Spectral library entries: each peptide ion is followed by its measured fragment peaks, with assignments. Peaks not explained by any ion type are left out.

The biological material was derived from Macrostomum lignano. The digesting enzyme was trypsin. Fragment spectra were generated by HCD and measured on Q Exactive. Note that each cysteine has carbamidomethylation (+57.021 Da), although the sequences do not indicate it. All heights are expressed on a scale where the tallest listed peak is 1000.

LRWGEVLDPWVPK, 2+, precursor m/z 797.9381
	(244.166, 1000) "y_2+"
	(969.516, 476) "b_8+"
	(129.102, 427) "y_1-H2O+"
	(159.092, 331) "Imm-W"
	(226.155, 226) "y_2-H2O+"
	(147.113, 193) "y_1+"
	(130.086, 105) "y_1-NH3+"
	(383.208, 78) "PWV internal"
	(626.366, 72) "y_5+"
	(1323.716, 67) "a_11+"
	(343.234, 67) "y_3+"
	(253.166, 58) "b_2-NH3+"
	(1252.645, 46) "b_10+"
	(485.260, 39) "b_8++"
	(1351.707, 37) "b_11+"
	(1224.652, 35) "a_10+"
	(270.193, 31) "b_2+"
	(1066.566, 27) "b_9+"
	(102.055, 27) "Imm-E"
	(854.486, 26) "b_7+"
	(642.334, 24) "b_5+"
	(741.403, 24) "b_6+"
	(227.139, 21) "y_2-NH3+"
ID confidence: 99%

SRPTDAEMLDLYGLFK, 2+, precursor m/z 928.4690
	(120.081, 1000) "Imm-F"
	(294.181, 568) "y_2+"
	(129.102, 509) "y_1-H2O+"
	(1116.501, 436) "b_10+"
	(136.076, 430) "Imm-Y"
	(147.113, 338) "y_1+"
	(227.114, 240) "b_2-NH3+"
	(557.269, 233) "b_5+"
	(464.287, 216) "y_4+"
	(1449.671, 209) "b_13+"
	(130.087, 191) "y_1-NH3+"
	(558.754, 174) "b_10++"
	(1229.581, 166) "b_11+"
	(244.141, 142) "b_2+"
	(757.347, 117) "b_7+"
	(740.437, 102) "y_6+"
	(615.296, 95) "b_11++"
	(888.388, 90) "b_8+"
	(627.353, 90) "y_5+"
	(407.266, 86) "y_3+"
	(276.170, 83) "y_2-H2O+"
	(334.175, 78) "LYG internal"
	(104.053, 65) "Imm-M"
	(1392.637, 63) "b_12+"
	(277.154, 58) "y_2-NH3+"
	(919.457, 55) "precursor-H2O++"
	(501.237, 51) "b_9++"
ID confidence: 99%

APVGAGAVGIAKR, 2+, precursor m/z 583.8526
	(175.119, 1000) "y_1+"
	(141.102, 992) "a_2+"
	(169.097, 979) "b_2+"
	(899.544, 973) "y_10+"
	(771.482, 621) "y_8+"
	(453.244, 443) "b_6+"
	(425.251, 400) "a_6+"
	(998.607, 391) "y_11+"
	(325.186, 313) "b_4+"
	(548.335, 310) "y_12++"
	(254.150, 208) "PVG internal"
	(268.166, 191) "b_3+"
	(242.150, 187) "GIA internal"
	(544.357, 186) "y_5+"
	(200.103, 175) "AGA internal"
	(341.216, 163) "AVGI internal"
	(158.093, 149) "y_1-NH3+"
	(250.155, 138) "b_3-H2O+"
	(499.808, 137) "y_11++"
	(112.087, 126) "Imm-R-NH3"
ID confidence: 99%

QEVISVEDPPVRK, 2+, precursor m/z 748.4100
	(596.388, 1000) "y_5+"
	(258.109, 274) "b_2+"
	(357.177, 237) "b_3+"
	(339.167, 135) "b_3-H2O+"
	(240.098, 127) "b_2-H2O+"
	(129.102, 126) "y_1-H2O+"
	(1026.558, 110) "y_9+"
	(197.129, 93) "PV internal"
	(340.151, 81) "b_3-NH3+"
	(230.114, 80) "a_2+"
	(241.082, 71) "b_2-NH3+"
	(579.361, 62) "y_5-NH3+"
	(101.072, 60) "a_1+"
	(213.160, 57) "VI internal"
	(201.124, 55) "IS internal"
	(159.113, 54) "SV-CO internal"
	(185.165, 53) "VI-CO internal"
	(450.282, 53) "PPVR internal"
	(1139.650, 49) "y_10+"
	(187.107, 48) "SV internal"
	(882.421, 47) "b_8-H2O+"
	(213.087, 47) "DP internal"
	(452.250, 44) "b_4-H2O+"
	(169.134, 42) "PV-CO internal"
	(147.113, 42) "y_1+"
	(282.181, 38) "VIS-H2O internal"
	(840.458, 37) "y_7+"
	(102.055, 35) "Imm-E"
	(229.119, 34) "EV internal"
	(183.113, 31) "IS-H2O internal"
	(185.092, 31) "DP-CO internal"
	(939.527, 31) "y_8+"
	(739.905, 28) "precursor-H2O++ 13C"
	(739.404, 25) "precursor-H2O++"
	(112.087, 24) "Imm-R-NH3"
	(470.262, 23) "b_4+"
	(300.192, 21) "VIS internal"
	(499.336, 21) "y_4+"
	(711.416, 20) "y_6+"
ID confidence: 99%

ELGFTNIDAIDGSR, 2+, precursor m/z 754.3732
	(120.081, 1000) "Imm-F"
	(319.172, 583) "y_3+"
	(215.140, 491) "a_2+"
	(733.348, 426) "y_7+"
	(618.321, 297) "y_6+"
	(1061.522, 285) "y_10+"
	(225.124, 272) "b_2-H2O+"
	(175.119, 167) "y_1+"
	(960.476, 166) "y_9+"
	(177.102, 156) "GF-CO internal"
	(846.432, 137) "y_8+"
	(300.155, 132) "b_3+"
	(243.134, 129) "b_2+"
	(1265.610, 118) "y_12+"
	(434.200, 104) "y_4+"
	(185.129, 102) "AI internal"
	(216.098, 97) "TN internal"
	(102.055, 91) "a_1+"
	(547.284, 85) "y_5+"
	(157.134, 81) "AI-CO internal"
	(288.135, 69) "GFT-H2O internal"
	(205.098, 67) "GF internal"
	(530.259, 64) "b_5-H2O+"
	(282.145, 59) "b_3-H2O+"
	(200.140, 54) "NI-CO internal"
	(228.134, 49) "NI internal"
	(419.227, 46) "LGFT internal"
	(306.144, 45) "GFT internal"
	(429.213, 44) "b_4-H2O+"
	(158.092, 42) "y_1-NH3+"
	(249.123, 40) "FT internal"
	(1044.489, 36) "y_10-NH3+"
	(329.181, 34) "TNI internal"
	(417.172, 34) "y_4-NH3+"
	(171.112, 34) "LG internal"
	(143.118, 32) "LG-CO internal"
	(363.165, 28) "FTN internal"
	(112.087, 28) "Imm-R-NH3"
	(221.128, 27) "FT-CO internal"
	(302.147, 27) "y_3-NH3+"
	(943.448, 26) "b_9-H2O+"
	(231.113, 26) "FT-H2O internal"
	(1208.594, 25) "y_11+"
ID confidence: 99%

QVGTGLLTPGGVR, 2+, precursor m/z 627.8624
	(200.140, 1000) "a_2+"
	(485.283, 715) "y_5+"
	(1027.590, 549) "y_11+"
	(699.416, 478) "y_7+"
	(586.331, 457) "y_6+"
	(869.522, 317) "y_9+"
	(210.124, 301) "b_2-H2O+"
	(175.119, 289) "y_1+"
	(618.857, 250) "precursor-H2O++"
	(228.135, 214) "b_2+"
	(468.255, 201) "y_5-NH3+"
	(426.198, 193) "b_5-NH3+"
	(211.108, 160) "b_2-NH3+"
	(311.172, 141) "PGGV internal"
	(131.082, 140) "GT-CO internal"
	(812.500, 127) "y_8+"
	(159.077, 107) "GT internal"
	(101.071, 91) "a_1+"
	(267.145, 88) "b_3-H2O+"
	(143.118, 84) "GL-CO internal"
	(198.087, 80) "GTG-H2O internal"
	(329.181, 78) "GTGL internal"
	(970.560, 73) "y_10+"
	(369.175, 69) "b_4-NH3+"
	(141.066, 68) "GT-H2O internal"
	(538.298, 66) "b_6-H2O+"
	(539.282, 63) "b_6-NH3+"
	(285.156, 55) "b_3+"
	(569.303, 53) "y_6-NH3+"
	(1009.571, 50) "y_11-H2O+"
	(388.229, 48) "y_4+"
	(215.139, 48) "LT internal"
	(268.129, 48) "b_3-NH3+"
	(425.215, 48) "b_5-H2O+"
	(212.103, 46) "PGG internal"
	(368.191, 44) "b_4-H2O+"
	(216.098, 42) "GTG internal"
	(197.128, 37) "LT-H2O internal"
	(171.113, 35) "GL internal"
	(158.092, 31) "y_1-NH3+"
	(681.404, 28) "y_7-H2O+"
	(155.082, 27) "PG internal"
ID confidence: 99%